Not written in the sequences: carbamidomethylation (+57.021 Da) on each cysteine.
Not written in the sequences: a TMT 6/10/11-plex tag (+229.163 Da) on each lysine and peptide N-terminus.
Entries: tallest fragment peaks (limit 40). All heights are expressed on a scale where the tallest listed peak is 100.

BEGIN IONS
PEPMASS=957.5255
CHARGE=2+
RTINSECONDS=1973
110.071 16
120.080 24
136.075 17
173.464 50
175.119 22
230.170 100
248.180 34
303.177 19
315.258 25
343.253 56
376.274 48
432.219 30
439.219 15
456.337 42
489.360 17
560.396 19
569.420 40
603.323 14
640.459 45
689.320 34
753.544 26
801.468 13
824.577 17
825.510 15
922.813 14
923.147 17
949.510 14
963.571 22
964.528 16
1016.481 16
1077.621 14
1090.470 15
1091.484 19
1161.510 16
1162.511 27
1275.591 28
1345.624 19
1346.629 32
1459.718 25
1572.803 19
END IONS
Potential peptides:
1. ILLALATANDAADEQR 0.99
Elemental formula: C79[13C]4H141N22[15N]O28
Calculated monoisotopic mass: 1913.0421 Da
Cleavages seen: 10 of 15
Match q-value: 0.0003
Source protein: Uncharacterized protein (CTHT_0048620, G0SB23)
Residues: 54-69
Order not shown by the fragments: T7-D10, A11-D13
Annotation:
* 230.170 = cleaved tag
* 343.253 = b1
* 640.459 = b4
* 456.337 = b2
* 569.420 = b3
* 689.320 = y6
* 432.219 = y3
* 753.544 = b5
* 315.258 = a1
* 175.119 = y1
* 303.177 = y2
* 1345.624 = y13
* 824.577 = b6
* 1161.510 = y11
* 1090.470 = y10

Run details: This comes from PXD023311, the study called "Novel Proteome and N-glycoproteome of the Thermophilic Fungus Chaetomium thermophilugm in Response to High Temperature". Sample: Thermochaetoides thermophila. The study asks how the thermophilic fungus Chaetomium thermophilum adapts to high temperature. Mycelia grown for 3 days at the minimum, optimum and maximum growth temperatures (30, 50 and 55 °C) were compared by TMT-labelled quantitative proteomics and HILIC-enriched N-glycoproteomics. Sample conditions: strain: CGMCC 3.17990; material: mycelium; medium: CCM medium; time: 3 days growth; temperature: 30, 50 and 55 °C mixed in one TMT set; fraction: 6. The peptides result from digestion with trypsin. Instrument and fragmentation method: Q Exactive Plus, HCD.